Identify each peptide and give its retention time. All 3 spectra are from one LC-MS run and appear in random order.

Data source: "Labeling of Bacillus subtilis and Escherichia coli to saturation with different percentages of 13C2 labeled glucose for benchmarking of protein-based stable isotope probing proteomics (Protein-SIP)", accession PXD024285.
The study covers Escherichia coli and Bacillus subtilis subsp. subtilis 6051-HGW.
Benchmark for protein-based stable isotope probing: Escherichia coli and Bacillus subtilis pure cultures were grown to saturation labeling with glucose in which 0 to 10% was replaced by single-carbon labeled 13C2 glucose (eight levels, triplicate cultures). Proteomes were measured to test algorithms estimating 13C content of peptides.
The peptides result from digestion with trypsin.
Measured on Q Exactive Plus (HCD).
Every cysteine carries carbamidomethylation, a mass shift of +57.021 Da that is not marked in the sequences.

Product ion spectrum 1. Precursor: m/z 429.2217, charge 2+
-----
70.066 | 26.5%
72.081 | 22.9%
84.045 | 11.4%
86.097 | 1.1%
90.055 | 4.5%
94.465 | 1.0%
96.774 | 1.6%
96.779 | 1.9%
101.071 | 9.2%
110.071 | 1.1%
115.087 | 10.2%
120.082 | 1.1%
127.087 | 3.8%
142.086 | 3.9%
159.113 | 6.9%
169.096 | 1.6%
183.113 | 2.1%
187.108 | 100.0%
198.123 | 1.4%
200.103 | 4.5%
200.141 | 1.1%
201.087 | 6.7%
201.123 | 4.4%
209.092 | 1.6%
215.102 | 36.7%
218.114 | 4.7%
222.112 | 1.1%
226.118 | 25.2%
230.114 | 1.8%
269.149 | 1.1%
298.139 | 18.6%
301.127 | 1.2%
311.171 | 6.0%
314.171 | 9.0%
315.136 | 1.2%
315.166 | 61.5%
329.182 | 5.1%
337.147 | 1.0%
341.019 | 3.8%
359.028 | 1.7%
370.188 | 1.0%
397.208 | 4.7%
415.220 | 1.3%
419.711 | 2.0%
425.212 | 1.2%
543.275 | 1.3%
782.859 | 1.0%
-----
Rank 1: DVVTQPQA (confident, 99%)
Labelled peaks:
-----
70.066 | 26.5% (Imm-P)
72.081 | 22.9% (Imm-V)
84.045 | 11.4% (Imm-Q-17)
86.097 | 1.1% (?)
90.055 | 4.5% (y1)
94.465 | 1.0% (?)
96.774 | 1.6% (?)
96.779 | 1.9% (?)
101.071 | 9.2% (Imm-Q)
110.071 | 1.1% (?)
115.087 | 10.2% (?)
120.082 | 1.1% (?)
127.087 | 3.8% (?)
142.086 | 3.9% (?)
159.113 | 6.9% (?)
169.096 | 1.6% (?)
183.113 | 2.1% (internal VT-18)
187.108 | 100.0% (a2)
198.123 | 1.4% (internal QP-28)
200.103 | 4.5% (y2-18)
200.141 | 1.1% (?)
201.087 | 6.7% (y2-17)
201.123 | 4.4% (internal VT)
209.092 | 1.6% (?)
215.102 | 36.7% (b2)
218.114 | 4.7% (y2)
222.112 | 1.1% (?)
226.118 | 25.2% (internal QP)
230.114 | 1.8% (internal TQ)
269.149 | 1.1% (?)
298.139 | 18.6% (y3-17)
301.127 | 1.2% (?)
311.171 | 6.0% (internal VTQ-18)
314.171 | 9.0% (b3)
315.136 | 1.2% (?)
315.166 | 61.5% (y3)
329.182 | 5.1% (internal VTQ)
337.147 | 1.0% (?)
341.019 | 3.8% (?)
359.028 | 1.7% (?)
370.188 | 1.0% (?)
397.208 | 4.7% (b4-18)
415.220 | 1.3% (b4)
419.711 | 2.0% (?)
425.212 | 1.2% (y4-18)
543.275 | 1.3% (b5)
782.859 | 1.0% (?)
-----
Eluted at 56.3 min

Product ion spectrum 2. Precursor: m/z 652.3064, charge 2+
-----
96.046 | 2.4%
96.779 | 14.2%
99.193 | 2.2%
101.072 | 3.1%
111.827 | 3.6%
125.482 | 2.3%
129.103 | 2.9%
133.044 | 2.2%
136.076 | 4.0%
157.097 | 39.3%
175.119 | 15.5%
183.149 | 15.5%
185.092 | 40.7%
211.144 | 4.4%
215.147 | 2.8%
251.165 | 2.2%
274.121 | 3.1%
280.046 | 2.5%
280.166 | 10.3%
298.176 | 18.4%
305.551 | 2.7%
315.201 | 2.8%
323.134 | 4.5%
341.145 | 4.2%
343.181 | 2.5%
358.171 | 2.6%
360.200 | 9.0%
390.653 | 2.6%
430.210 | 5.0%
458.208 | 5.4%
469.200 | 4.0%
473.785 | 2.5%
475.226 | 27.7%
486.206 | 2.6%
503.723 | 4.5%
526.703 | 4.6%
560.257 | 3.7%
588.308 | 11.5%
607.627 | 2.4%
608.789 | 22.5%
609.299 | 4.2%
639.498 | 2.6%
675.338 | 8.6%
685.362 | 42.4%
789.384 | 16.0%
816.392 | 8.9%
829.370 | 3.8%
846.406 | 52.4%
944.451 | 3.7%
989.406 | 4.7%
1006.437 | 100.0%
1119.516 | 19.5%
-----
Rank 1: SPICGNSIGQDR (confident, 99%)
Labelled peaks:
-----
96.046 | 2.4% (?)
96.779 | 14.2% (?)
99.193 | 2.2% (?)
101.072 | 3.1% (Imm-Q)
111.827 | 3.6% (?)
125.482 | 2.3% (?)
129.103 | 2.9% (?)
133.044 | 2.2% (Imm-C(cam))
136.076 | 4.0% (?)
157.097 | 39.3% (a2)
175.119 | 15.5% (y1)
183.149 | 15.5% (internal PI-28)
185.092 | 40.7% (b2)
211.144 | 4.4% (internal PI)
215.147 | 2.8% (?)
251.165 | 2.2% (?)
274.121 | 3.1% (internal IC)
280.046 | 2.5% (?)
280.166 | 10.3% (b3-18)
298.176 | 18.4% (b3)
305.551 | 2.7% (?)
315.201 | 2.8% (?)
323.134 | 4.5% (?)
341.145 | 4.2% (?)
343.181 | 2.5% (?)
358.171 | 2.6% (?)
360.200 | 9.0% (?)
390.653 | 2.6% (?)
430.210 | 5.0% (a4)
458.208 | 5.4% (b4)
469.200 | 4.0% (?)
473.785 | 2.5% (?)
475.226 | 27.7% (y4)
486.206 | 2.6% (?)
503.723 | 4.5% (y9^2)
526.703 | 4.6% (?)
560.257 | 3.7% (?)
588.308 | 11.5% (y5)
607.627 | 2.4% (?)
608.789 | 22.5% (y11^2)
609.299 | 4.2% (?)
639.498 | 2.6% (?)
675.338 | 8.6% (y6)
685.362 | 42.4% (?)
789.384 | 16.0% (y7)
816.392 | 8.9% (?)
829.370 | 3.8% (y8-17)
846.406 | 52.4% (y8)
944.451 | 3.7% (?)
989.406 | 4.7% (y9-17)
1006.437 | 100.0% (y9)
1119.516 | 19.5% (y10)
-----
Eluted at 52.5 min

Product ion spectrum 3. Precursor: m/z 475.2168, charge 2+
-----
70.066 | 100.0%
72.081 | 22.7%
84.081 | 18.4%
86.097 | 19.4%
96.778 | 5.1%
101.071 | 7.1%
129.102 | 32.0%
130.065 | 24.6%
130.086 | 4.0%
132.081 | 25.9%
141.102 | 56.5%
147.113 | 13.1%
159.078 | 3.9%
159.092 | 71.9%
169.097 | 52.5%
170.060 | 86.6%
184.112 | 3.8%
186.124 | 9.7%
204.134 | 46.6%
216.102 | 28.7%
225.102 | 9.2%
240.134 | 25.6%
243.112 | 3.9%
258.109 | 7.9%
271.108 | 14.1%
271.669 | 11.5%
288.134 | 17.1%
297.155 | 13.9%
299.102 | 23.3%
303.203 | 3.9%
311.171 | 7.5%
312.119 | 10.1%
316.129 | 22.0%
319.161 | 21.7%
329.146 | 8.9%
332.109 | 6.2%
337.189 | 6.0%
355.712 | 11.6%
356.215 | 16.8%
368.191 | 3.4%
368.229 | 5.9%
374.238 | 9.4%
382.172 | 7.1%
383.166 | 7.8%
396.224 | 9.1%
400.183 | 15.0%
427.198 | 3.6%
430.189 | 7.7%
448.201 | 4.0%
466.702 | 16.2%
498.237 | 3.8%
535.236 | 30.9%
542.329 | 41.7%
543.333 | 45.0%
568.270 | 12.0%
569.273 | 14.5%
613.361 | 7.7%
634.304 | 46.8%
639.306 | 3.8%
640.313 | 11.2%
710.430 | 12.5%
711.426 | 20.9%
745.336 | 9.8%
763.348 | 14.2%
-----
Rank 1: WEVSEDGK (confident, 99%)
Labelled peaks:
-----
70.066 | 100.0% (?)
72.081 | 22.7% (Imm-V)
84.081 | 18.4% (Imm-K-17)
86.097 | 19.4% (?)
96.778 | 5.1% (?)
101.071 | 7.1% (?)
129.102 | 32.0% (y1-18)
130.065 | 24.6% (?)
130.086 | 4.0% (y1-17)
132.081 | 25.9% (?)
141.102 | 56.5% (?)
147.113 | 13.1% (y1)
159.078 | 3.9% (?)
159.092 | 71.9% (Imm-W)
169.097 | 52.5% (?)
170.060 | 86.6% (?)
184.112 | 3.8% (?)
186.124 | 9.7% (y2-18)
204.134 | 46.6% (y2)
216.102 | 28.7% (?)
225.102 | 9.2% (?)
240.134 | 25.6% (?)
243.112 | 3.9% (?)
258.109 | 7.9% (?)
271.108 | 14.1% (?)
271.669 | 11.5% (?)
288.134 | 17.1% (a2)
297.155 | 13.9% (?)
299.102 | 23.3% (?)
303.203 | 3.9% (?)
311.171 | 7.5% (?)
312.119 | 10.1% (?)
316.129 | 22.0% (b2)
319.161 | 21.7% (y3)
329.146 | 8.9% (?)
332.109 | 6.2% (internal SED)
337.189 | 6.0% (?)
355.712 | 11.6% (?)
356.215 | 16.8% (?)
368.191 | 3.4% (?)
368.229 | 5.9% (?)
374.238 | 9.4% (?)
382.172 | 7.1% (?)
383.166 | 7.8% (?)
396.224 | 9.1% (?)
400.183 | 15.0% (?)
427.198 | 3.6% (?)
430.189 | 7.7% (y4-18)
448.201 | 4.0% (y4)
466.702 | 16.2% (p-17^2)
498.237 | 3.8% (?)
535.236 | 30.9% (y5)
542.329 | 41.7% (?)
543.333 | 45.0% (?)
568.270 | 12.0% (?)
569.273 | 14.5% (?)
613.361 | 7.7% (?)
634.304 | 46.8% (y6)
639.306 | 3.8% (?)
640.313 | 11.2% (?)
710.430 | 12.5% (?)
711.426 | 20.9% (?)
745.336 | 9.8% (y7-18)
763.348 | 14.2% (y7)
-----
Likely interfering peptide: QEAAPAAAPAPAAGVK (3+), giving 258.109: b2, 303.203: y3, 329.146: b3, 374.238: y4, 400.183: b4, 542.329: y6, 568.270: b6, 639.306: b7
Eluted at 53.4 min